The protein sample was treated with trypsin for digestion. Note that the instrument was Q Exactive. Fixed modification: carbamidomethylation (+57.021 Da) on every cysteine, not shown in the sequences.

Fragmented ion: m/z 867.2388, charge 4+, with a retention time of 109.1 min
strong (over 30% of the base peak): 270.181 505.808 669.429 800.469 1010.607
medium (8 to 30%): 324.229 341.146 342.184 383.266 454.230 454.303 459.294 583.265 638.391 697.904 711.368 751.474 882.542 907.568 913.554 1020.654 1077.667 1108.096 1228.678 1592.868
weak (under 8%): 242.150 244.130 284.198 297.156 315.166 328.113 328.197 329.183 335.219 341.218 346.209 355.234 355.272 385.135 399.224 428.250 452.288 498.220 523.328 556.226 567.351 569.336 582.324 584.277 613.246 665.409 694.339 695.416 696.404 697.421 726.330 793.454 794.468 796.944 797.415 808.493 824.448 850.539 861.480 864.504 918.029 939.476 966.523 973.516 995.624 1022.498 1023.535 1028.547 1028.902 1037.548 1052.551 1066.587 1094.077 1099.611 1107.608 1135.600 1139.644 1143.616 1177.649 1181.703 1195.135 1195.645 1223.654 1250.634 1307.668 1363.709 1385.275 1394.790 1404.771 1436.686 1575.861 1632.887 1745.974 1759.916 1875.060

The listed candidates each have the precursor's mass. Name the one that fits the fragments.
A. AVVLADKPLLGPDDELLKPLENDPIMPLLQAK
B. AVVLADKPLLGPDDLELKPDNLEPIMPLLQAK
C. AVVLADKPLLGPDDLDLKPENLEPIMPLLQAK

C
Matched b and y ion counts: 24 for A, 26 for B and 30 for C.

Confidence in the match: 99%
Peak labels:
y(9): 1010.607
y(6): 669.429
b(3): 270.181
y(7): 800.469
y(9)^2: 505.808
b(10): 1020.654
y(14): 1592.868
int(PIM): 342.184
b(4): 383.266
y(8): 913.554
int(PEN): 341.146
b(9): 907.568
y(4): 459.294
b(5): 454.303
b(23)^2: 1228.678
int(PENL): 454.230
int(PLL): 324.229
b(11): 1077.667
b(21)^2: 1107.608
int(DK): 244.130
y(10): 1139.644
y(22)^2: 1223.654
y(3): 346.209
int(LLQ): 355.234
int(PLLQ): 452.288
b(17): 1745.974
y(6)^2: 335.219
y(21)^2+i: 1195.645
b(16): 1632.887
y(25)^2: 1385.275
b(6): 569.336
y(28)^3: 1028.547
y(3)-H2O: 328.197
int(PIMPLL): 665.409
int(PLLQA): 523.328
int(PDD): 328.113
b(8): 794.468
int(ADK): 315.166
int(VLAD): 399.224
int(LADK): 428.250
y(26)^3: 966.523
int(PDDLD): 556.226
int(GPDD): 385.135
a(4): 355.272
y(14)^2: 796.944
int(LQ): 242.150
b(7): 697.421
int(VLA): 284.198
y(14)-NH3: 1575.861
b(14): 1404.771
y(21)^2: 1195.135
y(3)-NH3: 329.183